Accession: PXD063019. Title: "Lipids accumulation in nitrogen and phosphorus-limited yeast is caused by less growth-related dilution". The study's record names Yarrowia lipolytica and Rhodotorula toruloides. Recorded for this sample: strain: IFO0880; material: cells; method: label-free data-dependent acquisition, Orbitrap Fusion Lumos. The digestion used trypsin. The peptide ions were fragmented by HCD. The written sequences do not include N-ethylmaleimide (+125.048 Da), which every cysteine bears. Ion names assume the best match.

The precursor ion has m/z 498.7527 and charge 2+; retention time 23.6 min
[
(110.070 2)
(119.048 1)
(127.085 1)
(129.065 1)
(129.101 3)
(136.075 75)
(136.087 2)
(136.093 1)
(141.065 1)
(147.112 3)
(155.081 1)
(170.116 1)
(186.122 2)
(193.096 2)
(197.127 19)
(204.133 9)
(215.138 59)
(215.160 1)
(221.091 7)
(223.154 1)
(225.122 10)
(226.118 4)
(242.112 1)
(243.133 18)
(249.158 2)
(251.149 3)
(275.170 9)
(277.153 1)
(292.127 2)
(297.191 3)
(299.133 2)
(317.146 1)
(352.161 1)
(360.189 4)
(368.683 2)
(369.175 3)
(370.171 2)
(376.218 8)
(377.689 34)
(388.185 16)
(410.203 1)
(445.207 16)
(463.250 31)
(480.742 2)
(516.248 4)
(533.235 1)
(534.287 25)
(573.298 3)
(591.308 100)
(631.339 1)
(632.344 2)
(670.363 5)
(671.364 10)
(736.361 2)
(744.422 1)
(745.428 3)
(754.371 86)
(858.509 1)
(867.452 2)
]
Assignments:
| m/z | ion |
|---|---|
| 147.112 | y1 |
| 204.133 | y2 |
| 275.170 | y3 |
| 376.218 | y4 |
| 463.250 | y5 |
| 534.287 | y6 |
| 591.308 | y7 |
| 754.371 | y8 |
| 377.689 | y8++ |
| 867.452 | y9 |
| 243.133 | b2 |
| 129.101 | y1-H2O |
| 186.122 | y2-H2O |
| 573.298 | y7-H2O |
| 736.361 | y8-H2O |
| 368.683 | y8-H2O++ |
| 369.175 | y8-NH3++ |
| 225.122 | b2-H2O |
| 388.185 | b3-H2O |
| 445.207 | b4-H2O |
| 516.248 | b5-H2O |
| 215.138 | a2 |
| 129.065 | GA internal |
| 193.096 | YG-CO internal |
| 221.091 | YG internal |
| 249.158 | LY-CO internal |
| 277.153 | LY internal |
| 292.127 | YGA internal |
| 317.146 | GAST internal |
| 136.075 | immonium Y |
Proposed sequence: ELYGASTAGK
Confidence: near certain, 99%
Mods: none; Chemical formula: C43H69N11O16; Monoisotopic mass: 995.4924 Da; Precursor error: -1.5 ppm; Bond coverage: 9 of 9; Measured neutral mass: 995.491 Da; Peptide ends: one end was not made by the enzyme